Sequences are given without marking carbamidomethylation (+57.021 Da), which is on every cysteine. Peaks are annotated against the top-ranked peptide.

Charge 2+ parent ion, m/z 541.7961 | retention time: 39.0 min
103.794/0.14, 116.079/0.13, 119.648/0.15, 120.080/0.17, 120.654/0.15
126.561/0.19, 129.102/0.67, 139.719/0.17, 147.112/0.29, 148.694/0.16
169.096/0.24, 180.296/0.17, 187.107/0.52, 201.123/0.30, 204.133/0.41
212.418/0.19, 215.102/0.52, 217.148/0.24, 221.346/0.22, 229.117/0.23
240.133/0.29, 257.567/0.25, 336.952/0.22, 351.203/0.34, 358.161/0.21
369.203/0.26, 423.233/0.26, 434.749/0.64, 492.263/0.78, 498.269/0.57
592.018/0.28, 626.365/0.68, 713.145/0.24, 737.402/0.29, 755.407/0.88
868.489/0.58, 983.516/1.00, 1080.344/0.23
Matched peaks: 147.11 y1 +K, 204.13 y2 +G, 351.20 y3 +F, 498.27 y4 +F, 626.37 y5 +K, 755.41 y6 +E, 868.49 y7 +L, 434.75 y7(2+), 983.52 y8 +D, 492.26 y8(2+), 215.10 b2 +VD, 129.10 y1-H2O, 737.40 y6-H2O, 369.20 y6-H2O(2+), 187.11 a2, 201.12 internal DL-CO, 229.12 internal DL, 358.16 internal DLE, 120.08 F immonium
Best hit: VDLEKFFGK
Confidence in the match: confident, 99%
Could also be: none
Modified residues: none; Formula: C52H79N11O14; Monoisotopic mass: 1081.5808 Da; Error: -2.9 ppm; Intensity explained: 70%; Bond coverage: 8 of 8; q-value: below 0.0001; Source protein: GTPase Era (era, A5FIQ9); Position in protein: 259-267; Neutral mass: 1081.578 Da; Residues the ladder does not order: none

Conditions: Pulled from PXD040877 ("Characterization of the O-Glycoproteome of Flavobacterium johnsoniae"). The sample derives from Flavobacterium johnsoniae UW101. Experimental condition: strain: UW101; extract: SDS-PAGE gel bands, trypsin digest. Cleaved with trypsin. Spectra were acquired on Orbitrap Fusion Lumos.